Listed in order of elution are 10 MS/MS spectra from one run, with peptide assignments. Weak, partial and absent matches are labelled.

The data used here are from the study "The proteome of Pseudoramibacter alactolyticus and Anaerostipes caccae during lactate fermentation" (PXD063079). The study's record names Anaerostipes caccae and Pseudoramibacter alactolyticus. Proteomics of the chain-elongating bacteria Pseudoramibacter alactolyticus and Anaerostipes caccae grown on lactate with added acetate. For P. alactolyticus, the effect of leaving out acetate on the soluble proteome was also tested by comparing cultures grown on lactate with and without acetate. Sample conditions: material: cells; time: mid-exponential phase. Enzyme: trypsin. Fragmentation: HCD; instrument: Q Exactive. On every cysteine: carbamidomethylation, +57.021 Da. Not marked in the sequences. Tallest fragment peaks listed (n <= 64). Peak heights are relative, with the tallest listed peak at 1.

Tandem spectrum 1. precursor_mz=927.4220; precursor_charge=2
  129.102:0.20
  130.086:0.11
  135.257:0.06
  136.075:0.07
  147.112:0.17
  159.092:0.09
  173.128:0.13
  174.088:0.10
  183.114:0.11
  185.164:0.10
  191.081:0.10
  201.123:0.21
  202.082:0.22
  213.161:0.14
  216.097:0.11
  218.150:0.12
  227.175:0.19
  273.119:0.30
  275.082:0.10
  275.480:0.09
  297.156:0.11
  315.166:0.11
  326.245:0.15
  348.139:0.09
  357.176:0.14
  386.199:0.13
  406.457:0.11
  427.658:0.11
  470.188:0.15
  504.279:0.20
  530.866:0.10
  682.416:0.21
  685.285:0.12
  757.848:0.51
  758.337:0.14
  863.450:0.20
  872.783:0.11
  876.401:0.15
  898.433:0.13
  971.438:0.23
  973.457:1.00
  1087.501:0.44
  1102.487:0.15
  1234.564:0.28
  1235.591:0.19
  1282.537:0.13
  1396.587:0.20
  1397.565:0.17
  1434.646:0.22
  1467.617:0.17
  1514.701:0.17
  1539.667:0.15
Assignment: SGQIANCCGPNAMMTLK via the M+1 peak (good)
Backbone bonds with an ion: 5 of 16
Fragment assignments: 129.102 -> y1-H2O, 130.086 -> y1-NH3, 147.112 -> y1, 273.119 -> b3, 386.199 -> b4, 1282.537 -> y11, 1396.587 -> y12, 1467.617 -> y13

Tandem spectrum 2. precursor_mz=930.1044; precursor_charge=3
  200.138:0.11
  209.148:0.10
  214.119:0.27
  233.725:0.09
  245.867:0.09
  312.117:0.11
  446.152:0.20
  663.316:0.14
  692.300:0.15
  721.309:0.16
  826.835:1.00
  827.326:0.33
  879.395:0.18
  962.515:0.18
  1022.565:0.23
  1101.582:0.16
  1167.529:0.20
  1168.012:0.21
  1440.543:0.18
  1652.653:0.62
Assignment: VNIKPENINIPN[Deamidated]GMEEDSEKECAR via the M+1 peak (tentative)
Fragment assignments: 214.119 -> b2, 663.316 -> y5, 826.835 -> y14^2, 879.395 -> y7, 1022.565 -> b9, 1652.653 -> y14

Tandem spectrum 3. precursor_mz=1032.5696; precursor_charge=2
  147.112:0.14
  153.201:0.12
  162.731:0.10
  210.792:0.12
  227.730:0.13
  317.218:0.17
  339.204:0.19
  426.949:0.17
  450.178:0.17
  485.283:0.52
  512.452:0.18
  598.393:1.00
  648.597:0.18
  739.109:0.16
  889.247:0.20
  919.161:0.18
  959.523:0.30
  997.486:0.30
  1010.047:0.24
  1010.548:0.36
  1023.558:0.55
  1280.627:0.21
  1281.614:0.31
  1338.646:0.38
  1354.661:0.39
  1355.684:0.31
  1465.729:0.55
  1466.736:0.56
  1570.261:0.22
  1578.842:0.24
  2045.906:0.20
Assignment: TGIGRPGPCTPWGKPALGLK via the M+1 peak (good)
Backbone bonds with an ion: 6 of 19
Fragment assignments: 147.112 -> y1, 317.218 -> y3, 339.204 -> int PALG, 485.283 -> b5, 598.393 -> y6, 997.486 -> b10, 1023.558 -> precursor-NH3^2, 1280.627 -> b12, 1465.729 -> b14, 1466.736 -> b14+i, 1578.842 -> y15

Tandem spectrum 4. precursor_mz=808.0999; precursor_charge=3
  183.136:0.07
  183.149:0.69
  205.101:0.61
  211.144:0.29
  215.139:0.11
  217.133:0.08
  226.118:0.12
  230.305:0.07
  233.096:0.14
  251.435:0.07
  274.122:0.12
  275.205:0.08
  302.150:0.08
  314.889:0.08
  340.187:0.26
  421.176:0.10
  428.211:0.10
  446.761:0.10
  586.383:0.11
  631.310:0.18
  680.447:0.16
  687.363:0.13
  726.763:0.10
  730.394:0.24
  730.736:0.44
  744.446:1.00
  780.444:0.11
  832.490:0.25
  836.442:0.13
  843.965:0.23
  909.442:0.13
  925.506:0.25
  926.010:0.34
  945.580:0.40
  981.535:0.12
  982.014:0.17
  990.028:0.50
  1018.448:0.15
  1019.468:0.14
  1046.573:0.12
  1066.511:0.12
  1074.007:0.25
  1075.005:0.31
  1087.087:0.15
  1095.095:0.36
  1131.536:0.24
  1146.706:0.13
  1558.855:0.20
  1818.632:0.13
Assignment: TMPIEYQSNADLIINKDTVKK via the M+1 peak (firm)
Backbone bonds with an ion: 10 of 20
Fragment assignments: 205.101 -> a2, 233.096 -> b2, 275.205 -> y2, 302.150 -> a3, 340.187 -> int PIE, 586.383 -> y10^2, 631.310 -> int PIEYQ, 730.394 -> y19^3, 832.490 -> y7, 843.965 -> y15^2, 925.506 -> y16^2, 926.010 -> y16^2+i, 945.580 -> y8, 990.028 -> y17^2, 1046.573 -> y18^2, 1095.095 -> y19^2, 1558.855 -> y14

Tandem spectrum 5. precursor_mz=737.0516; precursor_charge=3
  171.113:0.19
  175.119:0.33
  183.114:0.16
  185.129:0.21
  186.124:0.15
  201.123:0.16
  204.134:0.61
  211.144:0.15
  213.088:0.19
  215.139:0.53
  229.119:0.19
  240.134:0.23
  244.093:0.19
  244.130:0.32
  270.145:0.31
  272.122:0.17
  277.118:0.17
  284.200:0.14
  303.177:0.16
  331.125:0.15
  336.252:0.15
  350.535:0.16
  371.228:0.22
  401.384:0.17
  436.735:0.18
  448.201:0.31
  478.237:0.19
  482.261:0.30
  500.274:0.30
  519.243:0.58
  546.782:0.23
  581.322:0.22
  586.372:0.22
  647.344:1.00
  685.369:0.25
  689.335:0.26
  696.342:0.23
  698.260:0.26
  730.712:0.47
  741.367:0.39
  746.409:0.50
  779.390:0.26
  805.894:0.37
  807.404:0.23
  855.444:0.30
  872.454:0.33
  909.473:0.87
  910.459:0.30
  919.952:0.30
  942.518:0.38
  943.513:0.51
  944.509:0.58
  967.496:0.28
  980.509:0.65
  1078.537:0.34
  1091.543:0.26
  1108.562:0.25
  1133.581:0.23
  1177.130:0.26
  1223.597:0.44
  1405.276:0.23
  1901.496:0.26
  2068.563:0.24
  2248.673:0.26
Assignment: ELKEVCLLDQAYVKAEDGK via the M+1 peak (firm)
Backbone bonds with an ion: 12 of 18
Fragment assignments: 186.124 -> y2-H2O, 201.123 -> int EV-CO, 204.134 -> y2, 215.139 -> a2, 229.119 -> int EV, 244.093 -> int DQ, 371.228 -> b3, 436.735 -> b7^2, 448.201 -> y4, 482.261 -> b4-H2O, 500.274 -> b4, 519.243 -> y5, 581.322 -> b5-H2O, 647.344 -> y6, 730.712 -> precursor-H2O^3, 741.367 -> b6-H2O, 746.409 -> y7, 855.444 -> b7-NH3, 872.454 -> b7, 909.473 -> y8, 910.459 -> y16-H2O^2, 980.509 -> y9, 1091.543 -> y10-NH3, 1108.562 -> y10, 1223.597 -> y11

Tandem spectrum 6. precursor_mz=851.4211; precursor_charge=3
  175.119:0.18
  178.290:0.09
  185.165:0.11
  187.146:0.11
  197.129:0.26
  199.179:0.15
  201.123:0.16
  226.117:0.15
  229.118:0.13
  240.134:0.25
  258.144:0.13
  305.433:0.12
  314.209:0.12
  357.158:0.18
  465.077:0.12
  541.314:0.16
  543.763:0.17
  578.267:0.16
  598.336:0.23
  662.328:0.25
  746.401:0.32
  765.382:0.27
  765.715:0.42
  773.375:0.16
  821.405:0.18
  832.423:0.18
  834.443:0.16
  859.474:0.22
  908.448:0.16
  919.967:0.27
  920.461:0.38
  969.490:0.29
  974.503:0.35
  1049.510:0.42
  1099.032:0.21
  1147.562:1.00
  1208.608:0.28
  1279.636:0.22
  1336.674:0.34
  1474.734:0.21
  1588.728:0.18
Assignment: ASVPVCVHLDHGASFDLCVQAIR via the M+1 peak (firm)
Backbone bonds with an ion: 13 of 22
Fragment assignments: 175.119 -> y1, 197.129 -> int VP, 201.123 -> int LD-CO, 229.118 -> int LD, 240.134 -> b3-H2O, 258.144 -> b3, 357.158 -> int PVC, 746.401 -> y6, 765.382 -> y20^3, 765.715 -> y20^3+i, 832.423 -> b8-H2O, 859.474 -> y7, 919.967 -> y16^2, 920.461 -> y16^2+i, 969.490 -> y17^2, 974.503 -> y8, 1049.510 -> y18^2, 1099.032 -> y19^2, 1147.562 -> y20^2, 1208.608 -> y10, 1279.636 -> y11, 1336.674 -> y12, 1588.728 -> y14

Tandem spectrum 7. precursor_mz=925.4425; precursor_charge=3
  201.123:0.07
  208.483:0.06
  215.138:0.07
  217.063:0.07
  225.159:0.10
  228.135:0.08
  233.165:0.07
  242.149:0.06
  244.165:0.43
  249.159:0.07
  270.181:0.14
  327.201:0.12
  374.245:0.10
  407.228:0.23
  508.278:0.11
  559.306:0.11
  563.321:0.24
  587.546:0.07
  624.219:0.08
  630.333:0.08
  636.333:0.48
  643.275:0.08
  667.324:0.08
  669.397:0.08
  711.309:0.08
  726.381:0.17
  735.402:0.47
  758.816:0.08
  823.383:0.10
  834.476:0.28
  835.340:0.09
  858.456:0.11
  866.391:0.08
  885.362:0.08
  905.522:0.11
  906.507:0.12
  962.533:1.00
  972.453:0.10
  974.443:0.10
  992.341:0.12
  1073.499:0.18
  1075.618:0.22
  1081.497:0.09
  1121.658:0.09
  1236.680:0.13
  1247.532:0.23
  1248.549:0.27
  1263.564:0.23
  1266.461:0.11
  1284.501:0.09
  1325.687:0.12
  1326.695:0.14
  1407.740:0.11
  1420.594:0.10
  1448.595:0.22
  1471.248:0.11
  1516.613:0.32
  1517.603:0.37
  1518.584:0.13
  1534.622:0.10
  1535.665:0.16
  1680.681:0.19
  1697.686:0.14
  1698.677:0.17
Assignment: VAVWGESHMGDDYSYIGAVVGATYPK via the M+2 peak (good)
Backbone bonds with an ion: 12 of 25
Fragment assignments: 228.135 -> int GAV, 242.149 -> int IGA, 244.165 -> y2, 270.181 -> b3, 327.201 -> int GAVV, 407.228 -> y3, 508.278 -> y4, 636.333 -> y6, 735.402 -> y7, 758.816 -> b14-H2O^2, 834.476 -> y8, 905.522 -> y9, 962.533 -> y10, 1075.618 -> y11, 1325.687 -> y13, 1326.695 -> y13+i, 1516.613 -> b14-H2O, 1534.622 -> b14, 1697.686 -> b15, 1698.677 -> b15+i

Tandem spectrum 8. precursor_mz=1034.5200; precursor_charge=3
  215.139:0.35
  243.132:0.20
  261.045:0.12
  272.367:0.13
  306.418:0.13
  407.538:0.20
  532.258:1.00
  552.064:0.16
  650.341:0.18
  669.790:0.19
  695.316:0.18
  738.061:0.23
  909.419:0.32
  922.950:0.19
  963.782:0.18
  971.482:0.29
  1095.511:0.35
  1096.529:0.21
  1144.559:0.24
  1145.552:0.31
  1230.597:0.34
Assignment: ELAGTGLAVWEEPKGGYFVSVDVYPGCAK via the M+2 peak (tentative)
Fragment assignments: 215.139 -> a2, 243.132 -> b2, 532.258 -> y5, 695.316 -> y6, 909.419 -> y8, 1095.511 -> y10, 1144.559 -> y20^2

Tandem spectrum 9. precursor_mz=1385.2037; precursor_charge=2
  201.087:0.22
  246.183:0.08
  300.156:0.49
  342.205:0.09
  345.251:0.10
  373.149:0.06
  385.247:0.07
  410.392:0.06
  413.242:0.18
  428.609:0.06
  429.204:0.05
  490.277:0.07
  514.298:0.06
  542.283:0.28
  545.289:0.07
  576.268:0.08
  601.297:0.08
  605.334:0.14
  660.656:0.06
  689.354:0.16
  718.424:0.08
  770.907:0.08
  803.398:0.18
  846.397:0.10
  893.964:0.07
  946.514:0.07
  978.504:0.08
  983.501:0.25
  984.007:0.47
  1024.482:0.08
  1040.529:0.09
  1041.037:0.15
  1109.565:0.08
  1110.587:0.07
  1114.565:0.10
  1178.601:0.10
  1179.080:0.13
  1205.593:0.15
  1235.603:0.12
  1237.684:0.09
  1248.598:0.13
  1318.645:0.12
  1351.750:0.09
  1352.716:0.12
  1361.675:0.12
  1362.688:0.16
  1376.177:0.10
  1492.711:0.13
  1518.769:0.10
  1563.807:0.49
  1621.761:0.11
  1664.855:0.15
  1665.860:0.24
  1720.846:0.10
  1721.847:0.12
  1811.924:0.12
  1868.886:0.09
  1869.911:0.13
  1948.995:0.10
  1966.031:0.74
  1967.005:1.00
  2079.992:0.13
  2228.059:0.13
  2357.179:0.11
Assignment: AEVIEFNPGFTPDNKYVEIMEVVK via the M+1 peak (firm)
Backbone bonds with an ion: 16 of 23
Fragment assignments: 201.087 -> b2, 246.183 -> y2, 300.156 -> b3, 342.205 -> int EVI, 345.251 -> y3, 385.247 -> a4, 413.242 -> b4, 542.283 -> b5, 605.334 -> y5, 689.354 -> b6, 718.424 -> y6, 803.398 -> b7, 946.514 -> y8, 983.501 -> y17^2, 984.007 -> y17^2+i, 1040.529 -> y18^2, 1041.037 -> y18^2+i, 1178.601 -> y20^2, 1205.593 -> b11, 1237.684 -> y10, 1351.750 -> y11, 1376.177 -> precursor-NH3^2, 1563.807 -> y13, 1664.855 -> y14, 1665.860 -> y14+i, 1811.924 -> y15, 1948.995 -> y17-NH3, 1966.031 -> y17

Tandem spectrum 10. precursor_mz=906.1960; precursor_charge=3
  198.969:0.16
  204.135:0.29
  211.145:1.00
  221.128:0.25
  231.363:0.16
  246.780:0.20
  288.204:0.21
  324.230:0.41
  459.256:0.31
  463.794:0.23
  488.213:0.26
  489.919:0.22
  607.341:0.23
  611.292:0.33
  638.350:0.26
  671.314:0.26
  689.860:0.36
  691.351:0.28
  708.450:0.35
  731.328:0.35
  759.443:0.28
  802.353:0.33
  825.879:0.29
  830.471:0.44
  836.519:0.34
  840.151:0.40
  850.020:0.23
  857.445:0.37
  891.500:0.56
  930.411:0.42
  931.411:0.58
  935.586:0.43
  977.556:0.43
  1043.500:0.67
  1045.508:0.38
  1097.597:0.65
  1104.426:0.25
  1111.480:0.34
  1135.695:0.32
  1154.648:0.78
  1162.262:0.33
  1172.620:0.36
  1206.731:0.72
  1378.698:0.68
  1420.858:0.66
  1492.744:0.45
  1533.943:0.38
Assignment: VVPIISGGNMDVITIASLVQHGLIIR via the M+1 peak (good)
Backbone bonds with an ion: 9 of 25
Fragment assignments: 288.204 -> y2, 324.230 -> int PII, 708.450 -> y6, 836.519 -> y7, 935.586 -> y8, 1097.597 -> y21^2, 1135.695 -> y10, 1206.731 -> y11, 1420.858 -> y13, 1533.943 -> y14